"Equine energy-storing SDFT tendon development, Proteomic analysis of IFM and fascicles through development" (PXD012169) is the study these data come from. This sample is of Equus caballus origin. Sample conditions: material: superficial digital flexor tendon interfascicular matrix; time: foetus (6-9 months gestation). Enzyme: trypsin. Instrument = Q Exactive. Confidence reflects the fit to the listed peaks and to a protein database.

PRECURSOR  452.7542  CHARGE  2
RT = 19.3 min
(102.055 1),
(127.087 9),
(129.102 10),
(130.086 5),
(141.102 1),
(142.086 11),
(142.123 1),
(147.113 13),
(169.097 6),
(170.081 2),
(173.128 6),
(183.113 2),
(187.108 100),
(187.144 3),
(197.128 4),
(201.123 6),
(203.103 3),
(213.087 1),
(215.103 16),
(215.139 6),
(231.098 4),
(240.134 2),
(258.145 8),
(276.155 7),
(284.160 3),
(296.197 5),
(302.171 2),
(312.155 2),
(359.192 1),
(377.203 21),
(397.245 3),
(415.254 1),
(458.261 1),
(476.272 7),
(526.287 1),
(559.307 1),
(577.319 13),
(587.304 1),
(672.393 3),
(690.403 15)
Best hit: DVLTVTEK (prob. 99%)
PTMs: none; Mass error: +2.8 ppm; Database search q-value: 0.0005; From protein: Alpha-fetoprotein (AFP, P49066); Observed mass: 903.494 Da
Peaks accounted for:
102.055 → E immonium
129.102 → y(1)-H2O
130.086 → y(1)-NH3
147.113 → y(1)
173.128 → internal TV-CO
183.113 → internal TV-H2O
187.108 → a(2)
187.144 → internal LT-CO
197.128 → internal LT-H2O
201.123 → internal TV
203.103 → internal TE-CO
213.087 → internal TE-H2O
215.103 → b(2)
215.139 → internal LT
231.098 → internal TE
258.145 → y(2)-H2O
276.155 → y(2)
284.160 → internal TVT-H2O
302.171 → internal TVT
359.192 → y(3)-H2O
377.203 → y(3)
415.254 → internal LTVT
458.261 → y(4)-H2O
476.272 → y(4)
559.307 → y(5)-H2O
577.319 → y(5)
672.393 → y(6)-H2O
690.403 → y(6)